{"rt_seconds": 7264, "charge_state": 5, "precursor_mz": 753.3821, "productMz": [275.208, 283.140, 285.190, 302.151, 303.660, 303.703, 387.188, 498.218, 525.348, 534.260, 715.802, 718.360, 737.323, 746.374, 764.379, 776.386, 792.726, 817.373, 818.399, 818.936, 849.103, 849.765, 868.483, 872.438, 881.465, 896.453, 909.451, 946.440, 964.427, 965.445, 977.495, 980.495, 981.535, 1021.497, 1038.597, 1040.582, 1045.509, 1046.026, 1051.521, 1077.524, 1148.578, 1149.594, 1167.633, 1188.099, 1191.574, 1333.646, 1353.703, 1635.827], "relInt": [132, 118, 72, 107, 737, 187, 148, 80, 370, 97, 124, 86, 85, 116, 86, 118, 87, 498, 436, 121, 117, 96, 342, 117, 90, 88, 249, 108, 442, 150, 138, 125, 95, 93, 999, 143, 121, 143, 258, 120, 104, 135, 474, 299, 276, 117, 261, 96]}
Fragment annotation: 275.21: y2, 525.35: y4, 868.48: y7, 1038.60: y9, 1167.63: y10, 1353.70: y11, 1635.83: y14, 1045.51: y18 2+, 872.44: y24 3+, 302.15: b3, 817.37: b8, 964.43: b9, 1077.52: b10, 1148.58: b11, 946.44: b9-H2O, 283.14: int(PAN), 387.19: int(VETG)
Proposed peptide: AMVETGIDFLAAGIGNIHGPYPANWEGLDLDHLKK
Confidence in the match: fairly confident
Modifications: none | Calculated monoisotopic mass: 3761.8876 Da | Intensity explained: 47% | Bonds covered: 13 of 34 | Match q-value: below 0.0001 | Source protein: Fructose-bisphosphate aldolase (fba, Q9ZES7) | Residues: 61-95 | Species: Streptococcus mutans | Observed mass: 3761.874 Da

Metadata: The sample was taken from Streptococcus mutans serotype C. Sample conditions: material: cytoplasmic membrane; medium: Terleckyj defined medium; genotype: wild type. Digestion was done with trypsin. Analysis was carried out on Q Exactive HF.